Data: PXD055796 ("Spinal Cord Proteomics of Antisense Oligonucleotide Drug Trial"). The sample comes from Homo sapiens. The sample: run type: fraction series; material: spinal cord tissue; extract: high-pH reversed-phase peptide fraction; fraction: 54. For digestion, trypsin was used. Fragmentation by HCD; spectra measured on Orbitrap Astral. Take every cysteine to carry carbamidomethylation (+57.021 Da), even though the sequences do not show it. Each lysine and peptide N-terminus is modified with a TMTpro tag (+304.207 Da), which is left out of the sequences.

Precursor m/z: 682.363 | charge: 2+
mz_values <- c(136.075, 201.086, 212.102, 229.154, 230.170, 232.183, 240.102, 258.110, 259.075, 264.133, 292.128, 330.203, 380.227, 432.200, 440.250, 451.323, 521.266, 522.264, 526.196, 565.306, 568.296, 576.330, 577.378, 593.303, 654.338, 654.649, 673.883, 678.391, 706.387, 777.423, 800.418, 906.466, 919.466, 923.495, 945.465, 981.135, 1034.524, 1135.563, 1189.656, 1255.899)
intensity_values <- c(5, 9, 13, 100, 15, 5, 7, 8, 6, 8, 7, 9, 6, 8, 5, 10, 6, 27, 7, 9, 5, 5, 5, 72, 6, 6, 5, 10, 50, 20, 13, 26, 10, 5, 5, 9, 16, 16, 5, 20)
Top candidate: CGAIAEQTPI (high, 99%)
Modified residues: only the fixed ones; Elemental formula: C52[13C]7H99N13[15N]2O19S; Calculated monoisotopic mass: 1362.7138 Da; Explained intensity: 65%; Bonds covered: 7 of 9; Termini: one end was not made by the enzyme; Order taken from the database: C1-G2, P9-I10
Marked peaks: int(AE) 201.086, y2 229.154, int(EQ) 258.110, y3 330.203, y4-H2O 440.250, b2 522.264, a3 565.306, b3 593.303, a4 678.391, b4 706.387, b5 777.423, b6 906.466, b7 1034.524, b8 1135.563